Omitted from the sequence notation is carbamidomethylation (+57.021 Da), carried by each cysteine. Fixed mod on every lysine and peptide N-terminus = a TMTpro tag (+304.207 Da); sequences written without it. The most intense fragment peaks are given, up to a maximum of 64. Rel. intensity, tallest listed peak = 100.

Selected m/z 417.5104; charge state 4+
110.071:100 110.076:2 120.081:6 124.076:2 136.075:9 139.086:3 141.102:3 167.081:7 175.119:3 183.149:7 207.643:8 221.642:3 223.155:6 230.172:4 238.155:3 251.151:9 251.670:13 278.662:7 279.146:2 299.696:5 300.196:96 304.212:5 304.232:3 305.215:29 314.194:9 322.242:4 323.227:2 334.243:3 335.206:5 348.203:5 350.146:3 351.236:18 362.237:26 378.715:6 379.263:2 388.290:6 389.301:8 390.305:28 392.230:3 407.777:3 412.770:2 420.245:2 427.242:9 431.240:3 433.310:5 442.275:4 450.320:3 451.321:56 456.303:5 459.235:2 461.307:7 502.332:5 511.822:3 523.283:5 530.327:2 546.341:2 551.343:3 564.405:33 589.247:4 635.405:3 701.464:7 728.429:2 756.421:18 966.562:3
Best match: GVS[Dehydrated]PEPIHLK
Estimated probability: 65%
Runners-up: GVSPE[Dehydrated]PIHLK, probability 25%
The doubt is over which residue is modified.
Protein: Dynamin-1-like protein (DNM1L, O00429) | Residues: 124-133 | Protein's organism: Homo sapiens | Precursor neutral mass: 1666.012 Da
Fragment annotation (first sequence): [(110.071, "imm. H"), (139.086, "int. S[Dehydrated]P-CO"), (167.081, "int. S[Dehydrated]P"), (223.155, "int. IH-CO"), (251.151, "int. IH"), (305.215, "whole tag"), (334.243, "a1"), (348.203, "int. PIH"), (351.236, "y3++"), (362.237, "b1"), (407.777, "y4++"), (433.310, "a2"), (451.321, "y1"), (456.303, "y5++"), (461.307, "b2"), (502.332, "a3"), (511.822, "y6-H2O++"), (530.327, "b3"), (564.405, "y2"), (701.464, "y3"), (728.429, "a5"), (756.421, "b5"), (966.562, "b7")]

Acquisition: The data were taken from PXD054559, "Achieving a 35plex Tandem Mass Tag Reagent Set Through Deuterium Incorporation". Sampled organism(s): Homo sapiens. Conditions of this sample: material: cells. The enzyme used for digestion was trypsin. Fragmentation was carried out by HCD.